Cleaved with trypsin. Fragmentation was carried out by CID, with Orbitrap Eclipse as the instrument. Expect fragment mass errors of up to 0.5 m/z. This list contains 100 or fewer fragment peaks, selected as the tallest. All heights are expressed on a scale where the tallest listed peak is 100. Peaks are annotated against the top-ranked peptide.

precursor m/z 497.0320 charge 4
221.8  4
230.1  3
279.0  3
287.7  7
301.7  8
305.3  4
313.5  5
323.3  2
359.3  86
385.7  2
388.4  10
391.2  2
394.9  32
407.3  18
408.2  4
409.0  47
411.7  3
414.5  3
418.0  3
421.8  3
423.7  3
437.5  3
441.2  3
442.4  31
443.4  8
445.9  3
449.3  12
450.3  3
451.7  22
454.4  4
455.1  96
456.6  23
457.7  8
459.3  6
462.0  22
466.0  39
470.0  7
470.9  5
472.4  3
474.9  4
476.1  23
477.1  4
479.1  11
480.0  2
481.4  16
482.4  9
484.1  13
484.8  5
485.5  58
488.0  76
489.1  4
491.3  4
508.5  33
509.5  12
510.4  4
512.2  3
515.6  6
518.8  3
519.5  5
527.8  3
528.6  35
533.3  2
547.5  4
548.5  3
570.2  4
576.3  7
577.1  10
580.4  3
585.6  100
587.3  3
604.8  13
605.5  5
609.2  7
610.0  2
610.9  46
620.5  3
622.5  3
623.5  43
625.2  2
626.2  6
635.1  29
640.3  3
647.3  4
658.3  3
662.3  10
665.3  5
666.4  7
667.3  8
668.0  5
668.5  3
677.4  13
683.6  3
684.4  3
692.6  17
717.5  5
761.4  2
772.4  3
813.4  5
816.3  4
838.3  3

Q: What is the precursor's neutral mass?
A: In daltons, 1984.099, from (m/z − 1.00728) × 4.

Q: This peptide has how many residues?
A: Residues: 9.

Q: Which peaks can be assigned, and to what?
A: 451.7 is y1 +K[TMTpro], 508.5 is y2 +G, 623.5 is y3 +D, 528.6 is y4++ +K[TMTpro], 585.6 is y5++ +N, 635.1 is y6++ +V, 692.6 is y7++ +D, 442.4 is b1 +[TMTpro]-H, 301.7 is b2++ +C[Carbamidomethyl], 717.5 is b3 +D, 359.3 is b3++, 409.0 is b4++ +V, 466.0 is b5++ +N, 455.1 is b6+++ +K[TMTpro], 443.4 is b1 M+1, 509.5 is y2 M+1

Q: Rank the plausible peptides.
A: [TMTpro]-HC[Carbamidomethyl]DVNK[TMTpro]DGK[TMTpro]
P(correct): 0.99

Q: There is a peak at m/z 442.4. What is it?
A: At m/z 442.4 the ion is b1, which denotes the first residue (H), charge 1+.

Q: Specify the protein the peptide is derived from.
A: Secretagogin (Scgn, Q91WD9), residues 252 to 260.

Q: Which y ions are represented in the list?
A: y1, y2, y3, y4, y5, y6 and y7.